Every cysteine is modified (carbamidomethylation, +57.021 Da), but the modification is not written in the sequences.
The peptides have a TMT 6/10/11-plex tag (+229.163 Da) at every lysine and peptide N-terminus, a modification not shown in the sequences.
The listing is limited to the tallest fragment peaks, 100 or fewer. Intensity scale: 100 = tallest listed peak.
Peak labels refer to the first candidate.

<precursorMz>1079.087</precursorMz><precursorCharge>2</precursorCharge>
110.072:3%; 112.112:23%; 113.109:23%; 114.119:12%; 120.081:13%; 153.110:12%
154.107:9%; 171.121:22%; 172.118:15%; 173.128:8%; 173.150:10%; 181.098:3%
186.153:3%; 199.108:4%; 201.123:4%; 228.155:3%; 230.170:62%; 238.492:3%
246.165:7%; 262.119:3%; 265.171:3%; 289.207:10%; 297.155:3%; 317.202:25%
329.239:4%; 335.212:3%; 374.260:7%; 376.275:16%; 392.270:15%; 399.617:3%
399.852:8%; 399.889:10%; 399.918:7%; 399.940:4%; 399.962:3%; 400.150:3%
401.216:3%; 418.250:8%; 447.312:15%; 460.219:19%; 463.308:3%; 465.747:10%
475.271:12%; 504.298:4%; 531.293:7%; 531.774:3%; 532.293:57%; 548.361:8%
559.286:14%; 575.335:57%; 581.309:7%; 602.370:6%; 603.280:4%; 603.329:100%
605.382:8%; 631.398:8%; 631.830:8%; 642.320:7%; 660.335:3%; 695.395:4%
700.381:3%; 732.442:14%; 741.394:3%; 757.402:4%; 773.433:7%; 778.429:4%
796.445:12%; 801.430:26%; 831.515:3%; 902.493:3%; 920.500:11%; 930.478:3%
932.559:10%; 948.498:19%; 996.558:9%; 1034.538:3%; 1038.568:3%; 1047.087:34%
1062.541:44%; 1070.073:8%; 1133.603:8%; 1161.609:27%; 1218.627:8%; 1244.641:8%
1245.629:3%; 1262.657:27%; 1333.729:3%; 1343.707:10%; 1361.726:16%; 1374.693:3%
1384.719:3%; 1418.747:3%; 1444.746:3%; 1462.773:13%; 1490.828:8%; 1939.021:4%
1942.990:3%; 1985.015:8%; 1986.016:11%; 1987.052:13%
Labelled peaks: 376.275 y1+ +K, 447.312 y2+ +A, 548.361 y3+ +T, 695.395 y4+ +M(+15.99), 796.445 y5+ +T, 996.558 y7+ +TV, 317.202 b1+ +S, 418.250 b2+ +T, 475.271 b3+ +G, 532.293 b4+ +G, 603.329 b5+ +A, 700.381 b6+ +P, 801.430 b7+ +T, 948.498 b8+ +F, 1062.541 b9+ +N, 1161.609 b10+ +V, 1262.657 b11+ +T, 1361.726 b12+ +V, 1462.773 b13+ +T, 631.398 y4-CH4SO+, 732.442 y5-CH4SO+, 778.429 y5-H2O+, 831.515 y6-CH4SO+, 932.559 y7-CH4SO+, 1244.641 b11-H2O+, 1245.629 b11-NH3+, 1343.707 b12-H2O+, 289.207 a1+, 504.298 a4+, 575.335 a5+, 773.433 a7+, 920.500 a8+, 1333.729 a12+, 1047.087 prec-CH4SO++, 1070.073 prec-H2O++, 173.128 internal VT-CO, 181.098 internal PT-H2O, 199.108 internal PT, 201.123 internal VT, 262.119 internal FN, 460.219 internal PTFN, 559.286 internal PTFNV, 660.335 internal PTFNVT, 120.081 imm. F, 230.170 tag ion
Leading candidate: STGGAPTFNVTVTM(+15.99)TAK (prob. 0.99)
Matched intensity: 67%
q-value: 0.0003
Taxon: Rattus norvegicus

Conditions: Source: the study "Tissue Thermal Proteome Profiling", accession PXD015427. The origin of the sample is Rattus norvegicus. Cleavage enzyme: trypsin. The peptide ions were fragmented by HCD; the mass spectrometer was Q Exactive.